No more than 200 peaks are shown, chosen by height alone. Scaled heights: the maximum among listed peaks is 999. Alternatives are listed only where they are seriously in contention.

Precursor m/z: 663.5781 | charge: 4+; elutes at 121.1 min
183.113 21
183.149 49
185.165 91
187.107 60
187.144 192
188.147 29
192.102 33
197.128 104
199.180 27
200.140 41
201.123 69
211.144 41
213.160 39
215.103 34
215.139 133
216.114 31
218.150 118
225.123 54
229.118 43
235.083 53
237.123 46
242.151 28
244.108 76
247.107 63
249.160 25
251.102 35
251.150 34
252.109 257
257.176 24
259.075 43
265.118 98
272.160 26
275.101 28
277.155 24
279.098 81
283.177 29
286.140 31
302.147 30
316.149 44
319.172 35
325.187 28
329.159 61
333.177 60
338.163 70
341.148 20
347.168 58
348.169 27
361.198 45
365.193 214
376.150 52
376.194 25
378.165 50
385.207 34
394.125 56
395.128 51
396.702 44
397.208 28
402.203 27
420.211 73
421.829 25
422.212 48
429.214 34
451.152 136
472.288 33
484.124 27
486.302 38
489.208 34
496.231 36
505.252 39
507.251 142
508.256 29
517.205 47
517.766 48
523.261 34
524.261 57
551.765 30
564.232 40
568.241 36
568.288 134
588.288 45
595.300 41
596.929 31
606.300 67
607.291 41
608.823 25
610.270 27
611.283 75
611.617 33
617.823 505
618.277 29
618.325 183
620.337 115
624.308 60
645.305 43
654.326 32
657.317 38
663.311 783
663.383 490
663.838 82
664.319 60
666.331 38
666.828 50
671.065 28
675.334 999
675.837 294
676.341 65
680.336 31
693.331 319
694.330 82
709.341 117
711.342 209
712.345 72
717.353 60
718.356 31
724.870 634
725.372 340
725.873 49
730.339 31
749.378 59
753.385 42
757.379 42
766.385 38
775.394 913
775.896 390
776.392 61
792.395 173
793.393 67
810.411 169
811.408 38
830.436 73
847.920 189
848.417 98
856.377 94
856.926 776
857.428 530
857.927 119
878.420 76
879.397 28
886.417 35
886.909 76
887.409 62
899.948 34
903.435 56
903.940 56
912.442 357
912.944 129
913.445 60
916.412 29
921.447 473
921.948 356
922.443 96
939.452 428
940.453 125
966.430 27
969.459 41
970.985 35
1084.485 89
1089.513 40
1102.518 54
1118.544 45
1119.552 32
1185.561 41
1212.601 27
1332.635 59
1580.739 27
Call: NHIGTTSVEYTVDVTREEISTGSR
Est. probability: 0.99
Precursor error: -0.1 ppm
Explained intensity: 68%
Source protein: Cytosolic long-chain acyl-CoA thioester hydrolase family protein (CT0744, Q8KEE5)
Taxon: Chlorobaculum tepidum
Stretches of unproven order: N1-H2, S20-T21, G22-R24
Assigned peaks:
- 183.113: internal TV-H2O
- 187.107: internal SV
- 201.123: internal TV
- 215.103: internal VD
- 229.118: internal VE
- 235.083: b(2)-NH3+
- 237.123: internal YT-CO
- 247.107: internal YT-H2O
- 251.150: internal HI
- 252.109: b(2)+
- 265.118: internal YT
- 272.160: internal IGT
- 302.147: y(3)-NH3+
- 316.149: internal SVE
- 319.172: y(3)+
- 347.168: b(7)-H2O++
- 365.193: b(3)+
- 396.702: b(8)-H2O++
- 397.208: b(8)-H2O++ 13C
- 422.212: b(4)+
- 505.252: b(5)-H2O+
- 507.251: y(5)+
- 508.256: y(5)+ 13C
- 517.766: y(9)++
- 523.261: b(5)+
- 551.765: b(10)++
- 568.288: y(10)++
- 606.300: b(6)-H2O+
- 608.823: y(11)-H2O++
- 617.823: y(11)++
- 618.325: y(11)++ 13C
- 620.337: y(6)+
- 624.308: b(6)+
- 666.331: y(12)-H2O++
- 666.828: y(12)-NH3++
- 675.334: y(12)++
- 675.837: y(12)++ 13C
- 676.341: y(12)++ 13C2
- 693.331: b(7)-H2O+
- 694.330: b(7)-H2O+ 13C
- 711.342: b(7)+
- 712.345: b(7)+ 13C
- 724.870: y(13)++
- 725.372: y(13)++ 13C
- 725.873: y(13)++ 13C2
- 749.378: y(7)+
- 766.385: y(14)-H2O++
- 775.394: y(14)++
- 775.896: y(14)++ 13C
- 776.392: y(14)++ 13C2
- 792.395: b(8)-H2O+
- 793.393: b(8)-H2O+ 13C
- 810.411: b(8)+
- 811.408: b(8)+ 13C
- 847.920: y(15)-H2O++
- 848.417: y(15)-H2O++ 13C
- 856.926: y(15)++
- 857.428: y(15)++ 13C
- 857.927: y(15)++ 13C2
- 878.420: y(8)+
- 912.442: y(16)-H2O++
- 912.944: y(16)-H2O++ 13C
- 913.445: y(16)-H2O++ 13C2
- 921.447: y(16)++
- 921.948: y(16)++ 13C
- 922.443: y(16)++ 13C2
- 939.452: b(9)+
- 940.453: b(9)+ 13C
- 970.985: y(17)++
- 1102.518: b(10)+
- 1118.544: y(10)-NH3+
- 1119.552: y(10)-NH3+ 13C
- 1185.561: b(11)-H2O+
- 1332.635: y(12)-NH3+
Probable second peptide in the scan: ELDLM(+15.99)NAYWR, 2+, precursor 663.81. Ions: y(2)+ 361.198, y(3)+ 524.261, y(4)+ 595.300, b(5)+ 618.277, y(5)+ 709.341, y(6)+ 856.377, y(7)+ 969.459, y(8)+ 1084.485

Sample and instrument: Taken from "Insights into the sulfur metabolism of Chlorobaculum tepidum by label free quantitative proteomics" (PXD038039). Taxonomy: Chlorobaculum tepidum TLS. Conditions of this sample: material: whole cell lysate; time: 20 hours post incubation. Proteolytic enzyme: trypsin. How were the ions fragmented? By HCD.